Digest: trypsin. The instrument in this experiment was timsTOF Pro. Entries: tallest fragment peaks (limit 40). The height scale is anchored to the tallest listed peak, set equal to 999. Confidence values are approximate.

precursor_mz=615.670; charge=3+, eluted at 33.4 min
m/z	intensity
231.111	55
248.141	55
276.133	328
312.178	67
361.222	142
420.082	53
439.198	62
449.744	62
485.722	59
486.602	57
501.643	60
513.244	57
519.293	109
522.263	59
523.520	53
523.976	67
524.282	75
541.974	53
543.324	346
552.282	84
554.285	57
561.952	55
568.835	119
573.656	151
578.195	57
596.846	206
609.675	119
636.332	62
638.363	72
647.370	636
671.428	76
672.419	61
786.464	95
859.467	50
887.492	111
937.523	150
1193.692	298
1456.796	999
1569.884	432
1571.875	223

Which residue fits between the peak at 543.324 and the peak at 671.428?
Difference 128.104, in line with lysine (K) (residue mass 128.095).

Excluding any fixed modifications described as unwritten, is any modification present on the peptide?
No reportable modification.

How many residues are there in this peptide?
Peptide length = 17 residues.

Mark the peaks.
543.324,y_5+
671.428,y_6+
937.523,y_8+
596.846,y_11++
647.370,y_12++
1456.796,y_13+
1569.884,y_14+
887.492,y_16++
276.133,b_3+
552.282,b_5+
638.363,y_12-H2O++
248.141,a_3+
609.675,prec-H2O+++

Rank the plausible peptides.
* AGFLYTGVVEHKPSIAR, 0.99

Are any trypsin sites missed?
None present.

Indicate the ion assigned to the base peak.
For m/z 1456.796, the assignment is y_13+: the last 13 residues (YTGVVEHKPSIAR), charge 1+.

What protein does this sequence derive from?
Acetyltransferase, GNAT family (CCNA_00319, A0A0H3C512), residues 148 to 164.

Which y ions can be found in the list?
y5, y6, y8, y11, y12, y13, y14 and y16.